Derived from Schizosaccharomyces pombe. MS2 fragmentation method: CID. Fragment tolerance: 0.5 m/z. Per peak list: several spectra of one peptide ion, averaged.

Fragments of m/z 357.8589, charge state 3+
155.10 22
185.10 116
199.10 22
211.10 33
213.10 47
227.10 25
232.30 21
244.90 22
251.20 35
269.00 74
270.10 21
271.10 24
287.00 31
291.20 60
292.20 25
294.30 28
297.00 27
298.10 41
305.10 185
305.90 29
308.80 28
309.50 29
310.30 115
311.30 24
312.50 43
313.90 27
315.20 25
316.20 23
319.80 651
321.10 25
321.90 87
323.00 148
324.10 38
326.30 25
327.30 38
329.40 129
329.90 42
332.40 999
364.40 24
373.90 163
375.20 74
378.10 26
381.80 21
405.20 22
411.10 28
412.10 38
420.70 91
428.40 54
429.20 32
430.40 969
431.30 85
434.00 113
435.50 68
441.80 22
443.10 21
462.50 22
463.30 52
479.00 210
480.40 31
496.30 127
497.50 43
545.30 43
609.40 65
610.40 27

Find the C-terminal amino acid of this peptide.
It is lysine (K).

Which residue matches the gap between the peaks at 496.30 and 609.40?
The spacing of 113.10 matches leucine or isoleucine (L/I), whose residue mass is 113.08.

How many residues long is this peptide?
8 residues long.

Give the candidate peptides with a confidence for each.
DPLHIWYK (0.99)

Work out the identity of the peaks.
185.10 [a2], 213.10 [b2], 305.10 [y4^2], 310.30 [y2], 319.80 [y7^3], 326.30 [b3], 373.90 [y5^2], 430.40 [y6^2], 479.00 [y7^2], 496.30 [y3], 609.40 [y4], 610.40 [y4 13C]